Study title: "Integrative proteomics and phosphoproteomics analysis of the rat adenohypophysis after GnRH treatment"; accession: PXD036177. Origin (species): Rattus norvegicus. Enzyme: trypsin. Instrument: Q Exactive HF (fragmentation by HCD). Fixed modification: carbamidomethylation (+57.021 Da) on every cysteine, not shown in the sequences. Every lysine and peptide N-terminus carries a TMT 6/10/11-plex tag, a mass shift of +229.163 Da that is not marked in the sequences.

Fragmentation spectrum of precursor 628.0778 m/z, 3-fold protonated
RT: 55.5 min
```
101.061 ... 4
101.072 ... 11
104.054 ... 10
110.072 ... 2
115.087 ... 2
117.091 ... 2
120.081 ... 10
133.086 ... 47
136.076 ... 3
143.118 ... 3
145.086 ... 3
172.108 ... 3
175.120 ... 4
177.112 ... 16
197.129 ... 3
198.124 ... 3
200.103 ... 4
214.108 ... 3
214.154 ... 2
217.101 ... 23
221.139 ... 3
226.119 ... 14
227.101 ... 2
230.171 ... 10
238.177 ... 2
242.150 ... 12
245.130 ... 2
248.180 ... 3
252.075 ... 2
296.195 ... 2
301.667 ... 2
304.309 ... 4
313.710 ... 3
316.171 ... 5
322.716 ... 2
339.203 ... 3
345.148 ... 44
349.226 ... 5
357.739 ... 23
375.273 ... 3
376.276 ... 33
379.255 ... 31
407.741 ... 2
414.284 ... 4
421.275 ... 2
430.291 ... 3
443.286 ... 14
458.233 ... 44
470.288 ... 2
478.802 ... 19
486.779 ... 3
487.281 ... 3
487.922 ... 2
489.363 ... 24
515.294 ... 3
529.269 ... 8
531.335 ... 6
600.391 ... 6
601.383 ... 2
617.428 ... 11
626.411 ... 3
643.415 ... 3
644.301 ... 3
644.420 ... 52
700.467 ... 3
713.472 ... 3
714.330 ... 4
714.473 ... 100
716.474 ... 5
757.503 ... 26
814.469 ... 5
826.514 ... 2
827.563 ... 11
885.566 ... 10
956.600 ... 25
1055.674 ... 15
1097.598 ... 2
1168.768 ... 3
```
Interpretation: SLTLLQAVLPQIK [99%]
Modified residues: only the fixed ones
Chemical formula: C82[13C]8H158N18[15N]2O22
Matched intensity: 52%
Cleavages seen: 11 of 12
Source protein: Rho GTPase-activating protein 44 (Arhgap44, F1LQX4)
Precursor neutral mass: 1881.212 Da
Residues the ladder does not order: S1-L2
Labelled peaks:
376.276	y1 +K
489.363	y2 +I
617.428	y3 +Q
714.473	y4 +P
357.739	y4^2
827.563	y5 +L
414.284	y5^2
430.291	b2 +SL
531.335	b3 +T
644.420	b4 +L
757.503	b5 +L
885.566	b6 +Q
956.600	b7 +A
1055.674	b8 +V
1168.768	b9 +L
600.391	y3-NH3
349.226	y4-NH3^2
626.411	b4-H2O
172.108	int QA-CO
198.124	int PQ-CO
200.103	int QA
226.119	int PQ
242.150	int LQ
339.203	int LPQ
101.072	Q immonium
230.171	tag ion